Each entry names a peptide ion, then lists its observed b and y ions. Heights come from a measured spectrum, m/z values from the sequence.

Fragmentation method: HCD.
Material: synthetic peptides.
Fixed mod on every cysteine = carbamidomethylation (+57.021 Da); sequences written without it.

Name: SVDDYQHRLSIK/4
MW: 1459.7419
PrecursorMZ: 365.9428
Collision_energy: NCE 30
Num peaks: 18
147.113 999 y1+
187.108 408 b2+
260.197 249 y2+
308.711 263 y5++
347.229 122 y3+
348.870 177 y8+++
372.181 23 b9+++
377.240 758 y6++
387.212 148 y9+++
425.554 225 y10+++
441.269 317 y7++
460.313 110 y4+
522.801 831 y8++
580.315 411 y9++
616.414 294 y5+
637.828 423 y10++
753.473 538 y6+
881.532 138 y7+

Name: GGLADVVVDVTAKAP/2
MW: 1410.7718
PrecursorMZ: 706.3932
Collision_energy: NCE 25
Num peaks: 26
116.071 999 y1+
187.108 579 y2+
228.134 379 b3+
299.171 247 b4+
315.203 163 y3+
386.240 67 y4+
414.198 250 b5+
487.287 158 y5+
513.267 559 b6+
612.335 369 b7+
613.343 149 b13++
648.862 263 b14++
649.372 150 y13++
701.383 270 y7+
711.404 219 b8+
800.451 401 y8+
826.430 82 b9+
899.520 656 y9+
925.499 163 b10+
1026.547 85 b11+
1097.584 139 b12+
1113.615 323 y11+
1184.652 146 y12+
1225.679 71 b13+
1296.716 837 b14+
1297.736 411 y13+

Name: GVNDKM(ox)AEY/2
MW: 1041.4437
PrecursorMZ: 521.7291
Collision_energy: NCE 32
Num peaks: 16
136.074 508 Imm-Y
157.097 401 b2+
182.081 999 y1+
271.140 56 b3+
311.124 33 y2+
331.152 19 b6++
386.167 85 b4+
431.192 17 b8++
514.262 58 b5+
529.196 25 y4+
657.291 120 y5+
661.297 137 b6+
732.334 306 b7+
772.318 137 y6+
861.377 315 b8+
886.361 480 y7+

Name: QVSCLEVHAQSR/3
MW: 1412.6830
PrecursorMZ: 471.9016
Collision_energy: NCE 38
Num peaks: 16
175.119 155 y1+
228.134 32 b2+
262.151 161 y2+
299.656 602 y5++
315.166 17 b3+
349.191 140 y6++
390.210 235 y3+
413.712 80 y7++
461.247 999 y4+
470.254 140 y8++
550.269 59 y9++
593.785 56 y10++
598.306 874 y5+
697.374 446 y6+
826.417 374 y7+
939.501 194 y8+